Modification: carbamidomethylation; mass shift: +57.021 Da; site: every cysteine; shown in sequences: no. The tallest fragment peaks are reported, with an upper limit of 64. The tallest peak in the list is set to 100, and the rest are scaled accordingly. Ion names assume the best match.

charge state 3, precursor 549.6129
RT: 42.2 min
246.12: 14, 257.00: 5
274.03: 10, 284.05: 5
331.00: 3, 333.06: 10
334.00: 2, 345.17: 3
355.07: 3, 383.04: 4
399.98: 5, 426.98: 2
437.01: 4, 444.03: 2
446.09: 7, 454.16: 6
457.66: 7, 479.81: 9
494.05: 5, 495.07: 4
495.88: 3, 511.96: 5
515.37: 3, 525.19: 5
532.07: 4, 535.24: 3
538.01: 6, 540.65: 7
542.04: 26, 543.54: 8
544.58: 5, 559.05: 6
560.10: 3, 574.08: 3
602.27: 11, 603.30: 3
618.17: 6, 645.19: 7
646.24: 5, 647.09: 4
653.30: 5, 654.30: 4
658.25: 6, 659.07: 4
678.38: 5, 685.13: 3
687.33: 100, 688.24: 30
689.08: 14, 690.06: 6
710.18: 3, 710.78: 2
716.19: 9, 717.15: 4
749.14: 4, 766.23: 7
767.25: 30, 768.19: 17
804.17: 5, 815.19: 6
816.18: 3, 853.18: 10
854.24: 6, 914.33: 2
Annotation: 804.17: y7+ | 602.27: y11++ | 687.33: y13++ +GI | 767.25: y14++ +C | 274.03: b2+ +LC | 331.00: b3+ +G | 444.03: b4+ +I | 559.05: b5+ +D | 658.25: b6+ +V | 479.81: b9++ +GKD | 246.12: y4++ or a2+ | 543.54: parent-H2O+++ | 560.10: b5+ isotope
Best candidate: LCGIDVGKDPTALCK
Probability: 99%
PTMs: only the fixed ones; Formula: C69H119N19O23S2; Monoisotopic mass: 1645.8168 Da; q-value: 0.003; Measured neutral mass: 1645.817 Da

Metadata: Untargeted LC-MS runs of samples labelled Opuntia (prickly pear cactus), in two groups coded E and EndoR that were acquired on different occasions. The protease here was trypsin. MS/MS fragmentation: CID. MS2 resolution: low (0.5 m/z tolerance).